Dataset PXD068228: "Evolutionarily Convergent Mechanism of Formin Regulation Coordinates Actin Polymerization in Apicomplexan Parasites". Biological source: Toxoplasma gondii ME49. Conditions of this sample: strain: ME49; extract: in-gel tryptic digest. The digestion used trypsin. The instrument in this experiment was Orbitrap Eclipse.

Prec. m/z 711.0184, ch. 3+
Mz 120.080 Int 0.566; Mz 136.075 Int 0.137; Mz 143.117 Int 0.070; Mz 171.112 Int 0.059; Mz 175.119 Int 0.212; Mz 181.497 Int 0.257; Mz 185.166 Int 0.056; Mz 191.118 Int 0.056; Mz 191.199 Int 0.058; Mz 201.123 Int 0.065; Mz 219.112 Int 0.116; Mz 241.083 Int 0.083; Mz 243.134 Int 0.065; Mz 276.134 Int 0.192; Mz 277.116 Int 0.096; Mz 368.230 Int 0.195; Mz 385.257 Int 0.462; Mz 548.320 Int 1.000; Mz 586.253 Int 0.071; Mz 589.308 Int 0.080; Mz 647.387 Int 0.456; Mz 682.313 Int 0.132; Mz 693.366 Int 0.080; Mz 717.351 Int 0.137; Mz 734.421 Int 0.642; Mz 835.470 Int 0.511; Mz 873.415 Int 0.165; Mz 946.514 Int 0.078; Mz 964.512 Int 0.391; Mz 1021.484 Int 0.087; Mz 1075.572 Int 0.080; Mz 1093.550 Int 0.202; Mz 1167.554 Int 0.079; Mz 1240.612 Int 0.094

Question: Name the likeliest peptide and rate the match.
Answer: FAGLEAGASSFEETSVYPLR
Certainty: firm, 99%

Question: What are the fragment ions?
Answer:
m/z 120.08: immonium F
m/z 136.08: immonium Y
m/z 143.12: internal GL-CO
m/z 171.11: internal GL
m/z 175.12: y(1)
m/z 191.12: a(2)
m/z 219.11: b(2)
m/z 243.13: internal LE
m/z 276.13: b(3)
m/z 277.12: internal FE
m/z 368.23: y(3)-NH3
m/z 385.26: y(3)
m/z 548.32: y(4)
m/z 647.39: y(5)
m/z 717.35: b(8)
m/z 734.42: y(6)
m/z 835.47: y(7)
m/z 873.42: b(10)-H2O
m/z 946.51: y(8)-H2O
m/z 964.51: y(8)
m/z 1093.55: y(9)
m/z 1240.61: y(10)

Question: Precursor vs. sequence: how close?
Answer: The computed m/z is 711.0163; the error is therefore +3.0 ppm.

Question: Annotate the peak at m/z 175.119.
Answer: m/z 175.119 is identified as y(1), representing the last residue (R), charge 1+.

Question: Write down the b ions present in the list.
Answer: b2, b3 and b8.

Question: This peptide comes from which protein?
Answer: Brf1p family coiled coil protein (TGME49_232440, A0A125YMJ4), residues 168 to 187.